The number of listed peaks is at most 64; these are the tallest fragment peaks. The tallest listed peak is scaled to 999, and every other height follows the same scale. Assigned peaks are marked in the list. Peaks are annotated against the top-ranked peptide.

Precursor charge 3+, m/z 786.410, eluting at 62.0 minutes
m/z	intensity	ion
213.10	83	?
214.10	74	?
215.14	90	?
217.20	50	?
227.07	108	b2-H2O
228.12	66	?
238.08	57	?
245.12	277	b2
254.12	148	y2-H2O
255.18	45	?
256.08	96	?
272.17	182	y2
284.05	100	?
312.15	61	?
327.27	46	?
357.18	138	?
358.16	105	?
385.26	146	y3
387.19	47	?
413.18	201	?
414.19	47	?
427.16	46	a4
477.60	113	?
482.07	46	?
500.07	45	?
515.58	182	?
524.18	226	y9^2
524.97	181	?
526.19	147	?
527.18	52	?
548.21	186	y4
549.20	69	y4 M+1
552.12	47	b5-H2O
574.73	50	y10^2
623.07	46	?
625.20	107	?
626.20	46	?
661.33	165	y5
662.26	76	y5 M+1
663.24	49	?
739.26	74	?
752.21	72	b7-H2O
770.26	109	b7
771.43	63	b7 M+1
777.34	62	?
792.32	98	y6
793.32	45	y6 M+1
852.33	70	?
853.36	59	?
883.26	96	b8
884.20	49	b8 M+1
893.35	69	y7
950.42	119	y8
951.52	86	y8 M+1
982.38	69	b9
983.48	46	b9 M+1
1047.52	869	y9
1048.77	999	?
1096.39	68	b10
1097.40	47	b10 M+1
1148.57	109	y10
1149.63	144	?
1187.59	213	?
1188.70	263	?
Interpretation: EDLPDAEIVNLTPGTMLYLPR - 99%
Formula: C105H169N25O34S
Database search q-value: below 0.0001
Organism: Bacillus subtilis
Order not fixed by the main ion series: E1-D2, L3-E7, P20-R21

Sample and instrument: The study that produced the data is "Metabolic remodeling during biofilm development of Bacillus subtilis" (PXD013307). The sample derives from Bacillus subtilis subsp. subtilis NCIB 3610 = ATCC 6051 = DSM 10. Protease: trypsin. Tandem mass spectra were obtained by HCD. The fragment scans are low resolution (about ±0.5 m/z).